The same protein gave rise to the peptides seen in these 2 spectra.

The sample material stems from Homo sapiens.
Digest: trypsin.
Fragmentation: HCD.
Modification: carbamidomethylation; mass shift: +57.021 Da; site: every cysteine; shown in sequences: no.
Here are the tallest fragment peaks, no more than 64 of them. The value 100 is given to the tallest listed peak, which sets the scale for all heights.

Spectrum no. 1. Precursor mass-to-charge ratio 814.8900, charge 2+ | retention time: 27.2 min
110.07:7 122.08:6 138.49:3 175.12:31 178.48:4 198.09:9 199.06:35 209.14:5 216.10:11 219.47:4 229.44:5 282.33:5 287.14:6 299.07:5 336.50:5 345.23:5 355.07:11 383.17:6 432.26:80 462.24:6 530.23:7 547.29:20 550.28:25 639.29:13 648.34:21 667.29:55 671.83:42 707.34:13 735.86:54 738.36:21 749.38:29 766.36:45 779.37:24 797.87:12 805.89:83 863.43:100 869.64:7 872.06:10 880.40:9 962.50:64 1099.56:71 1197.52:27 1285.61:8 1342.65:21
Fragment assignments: y1 (175.12) | y3 (345.23) | y4 (432.26) | y5 (547.29) | y6 (648.34) | y7 (749.38) | y8 (863.43) | y9 (962.50) | y10 (1099.56) | y10^2 (550.28) | y12 (1285.61) | y13 (1342.65) | y13^2 (671.83) | y14^2 (707.34) | y15^2 (735.86) | y16^2 (779.37) | b3 (216.10) | b4 (287.14) | b7 (530.23) | b8 (667.29) | b9 (766.36) | b10 (880.40) | b13 (1197.52) | b3-18 (198.09) | b6-18 (383.17) | a8 (639.29) | a9 (738.36) | precursor-18^2 (805.89) | immonium H (110.07)
Sequence: ASGAGGQ[Deamidated]HVNTTDSAVR (0.99)

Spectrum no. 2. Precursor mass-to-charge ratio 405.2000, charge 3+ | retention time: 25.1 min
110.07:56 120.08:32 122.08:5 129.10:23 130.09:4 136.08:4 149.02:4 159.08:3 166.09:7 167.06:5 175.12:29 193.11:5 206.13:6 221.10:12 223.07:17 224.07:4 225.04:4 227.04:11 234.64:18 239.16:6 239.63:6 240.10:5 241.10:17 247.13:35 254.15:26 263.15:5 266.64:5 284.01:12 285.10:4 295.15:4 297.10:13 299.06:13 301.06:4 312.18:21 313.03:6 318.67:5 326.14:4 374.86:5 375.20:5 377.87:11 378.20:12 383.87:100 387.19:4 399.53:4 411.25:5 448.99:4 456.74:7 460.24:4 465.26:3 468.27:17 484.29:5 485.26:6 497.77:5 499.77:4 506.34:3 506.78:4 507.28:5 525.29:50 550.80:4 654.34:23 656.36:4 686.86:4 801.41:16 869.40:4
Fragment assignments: y1 (175.12) | y2 (312.18) | y3 (411.25) | y3^2 (206.13) | y4 (468.27) | y4^2 (234.64) | y5 (525.29) | y5^2 (263.15) | y6 (654.34) | y7 (801.41) | y8^2 (465.26) | b2 (285.10) | y2-17 (295.15) | y6-18^2 (318.67) | y8-17^2 (456.74) | b2-64 (221.10) | precursor-64^3 (383.87) | precursor-17^3 (399.53) | immonium H (110.07) | immonium F (120.08)
Sequence: HM[Oxidation]KFEGGVHR (0.99)

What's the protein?
Peptide chain release factor 1-like, mitochondrial (MTRF1L, Q9UGC7).

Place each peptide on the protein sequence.
HMKFEGGVHR (192-201), ASGAGGQHVNTTDSAVR (246-262).

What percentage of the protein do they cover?
Sequence coverage: 27/380 residues, 7%.